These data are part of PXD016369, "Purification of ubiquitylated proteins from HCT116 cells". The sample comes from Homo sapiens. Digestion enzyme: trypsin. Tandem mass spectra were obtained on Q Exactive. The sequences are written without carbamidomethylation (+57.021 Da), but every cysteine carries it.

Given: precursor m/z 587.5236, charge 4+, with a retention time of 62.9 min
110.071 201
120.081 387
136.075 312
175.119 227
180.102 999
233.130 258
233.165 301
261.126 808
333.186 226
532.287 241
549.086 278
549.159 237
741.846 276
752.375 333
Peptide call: IM[Oxidation]LFTNEDNPHGNDSAK[GG]ASR
Confidence in the match: 0.60
Also possible: none of these, probability 0.40
Observed mass: 2346.065 Da
What each peak is:
110.071 201 immonium H
120.081 387 immonium F
136.075 312 ?
175.119 227 y1
180.102 999 ?
233.130 258 a2
233.165 301 ?
261.126 808 b2
333.186 226 y3
532.287 241 ?
549.086 278 ?
549.159 237 ?
741.846 276 y13^2
752.375 333 ?